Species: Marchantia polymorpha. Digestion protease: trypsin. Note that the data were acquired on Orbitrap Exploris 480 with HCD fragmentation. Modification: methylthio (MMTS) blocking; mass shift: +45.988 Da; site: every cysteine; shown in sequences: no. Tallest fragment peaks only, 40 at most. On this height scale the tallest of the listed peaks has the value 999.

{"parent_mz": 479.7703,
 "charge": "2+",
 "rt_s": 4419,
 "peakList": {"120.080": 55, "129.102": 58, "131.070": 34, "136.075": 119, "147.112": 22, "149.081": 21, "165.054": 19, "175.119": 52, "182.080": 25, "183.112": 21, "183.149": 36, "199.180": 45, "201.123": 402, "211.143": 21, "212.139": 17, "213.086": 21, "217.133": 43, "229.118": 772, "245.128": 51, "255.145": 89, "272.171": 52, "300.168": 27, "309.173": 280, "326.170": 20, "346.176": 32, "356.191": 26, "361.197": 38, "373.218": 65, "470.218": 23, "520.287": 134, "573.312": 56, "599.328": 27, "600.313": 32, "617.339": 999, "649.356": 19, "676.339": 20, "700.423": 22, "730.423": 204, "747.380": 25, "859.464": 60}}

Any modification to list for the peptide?
No, nothing to report.

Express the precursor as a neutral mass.
In daltons, 957.526, from (m/z − 1.00728) × 2.

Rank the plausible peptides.
VEIPFTPR
Match probability: 0.99

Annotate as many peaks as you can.
120.080 -> imm(F), 175.119 -> y1, 183.149 -> int IP-CO, 201.123 -> a2, 211.143 -> int IP, 217.133 -> int PF-CO, 229.118 -> b2, 245.128 -> int PF, 255.145 -> y2-NH3, 272.171 -> y2, 300.168 -> y5-H2O++, 309.173 -> y5++, 346.176 -> int PFT, 356.191 -> y3-NH3, 373.218 -> y3, 520.287 -> y4, 599.328 -> y5-H2O, 600.313 -> y5-NH3, 617.339 -> y5, 730.423 -> y6, 859.464 -> y7

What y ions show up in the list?
y1, y2, y3, y4, y5, y6 and y7.

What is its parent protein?
Clp R domain-containing protein (AXG93_2584s1030, A0A176VGI2), residues 375 to 382 (not unique: other genes encoding it, 1).